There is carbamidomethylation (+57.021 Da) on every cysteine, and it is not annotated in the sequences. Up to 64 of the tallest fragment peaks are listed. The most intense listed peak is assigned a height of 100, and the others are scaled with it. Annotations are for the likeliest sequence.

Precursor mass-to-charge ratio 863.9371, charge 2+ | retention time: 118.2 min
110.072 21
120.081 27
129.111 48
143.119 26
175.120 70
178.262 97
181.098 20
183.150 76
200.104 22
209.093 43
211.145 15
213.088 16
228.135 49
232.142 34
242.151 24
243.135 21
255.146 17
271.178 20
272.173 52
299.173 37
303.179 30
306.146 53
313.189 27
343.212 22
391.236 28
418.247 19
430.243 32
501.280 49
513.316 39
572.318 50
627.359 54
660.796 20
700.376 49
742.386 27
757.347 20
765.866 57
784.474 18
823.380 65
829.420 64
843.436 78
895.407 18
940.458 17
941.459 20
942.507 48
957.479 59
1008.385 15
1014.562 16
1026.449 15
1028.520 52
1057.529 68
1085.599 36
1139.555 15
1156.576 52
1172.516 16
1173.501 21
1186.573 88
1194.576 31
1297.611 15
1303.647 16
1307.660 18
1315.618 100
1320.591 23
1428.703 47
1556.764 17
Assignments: 175.12: y(1)+, 232.14: y(2)+, 303.18: y(3)+, 513.32: y(5)+, 627.36: y(6)+, 742.39: y(7)+, 843.44: y(8)+, 942.51: y(9)+, 1057.53: y(10)+, 1186.57: y(11)+, 1315.62: y(12)+, 1428.70: y(13)+, 1556.76: y(15)+, 228.14: b(3)+, 299.17: b(4)+, 1297.61: y(12)-H2O+, 143.12: a(2)+, 271.18: a(4)+, 242.15: int(GAL)
Peptide call: AVGALEEDVTDNPIAGR 99%
Formula: C72H119N21O28
Calculated monoisotopic mass: 1725.8533 Da
Precursor mass error: +3.6 ppm
Backbone bonds with an ion: 14 of 16
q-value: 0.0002
Taxon: Rhizobium etli
Order not fixed by the main ion series: A1-V2, P13-I14

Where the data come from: The sample was sourced from Rhizobium etli CFN 42. Sample conditions: strain: CFN42; material: bacteroids from root nodules; setting: symbiosis with Phaseolus vulgaris; time: 18 days post-inoculation. Digestion was done with trypsin. Instrument: LTQ, HCD.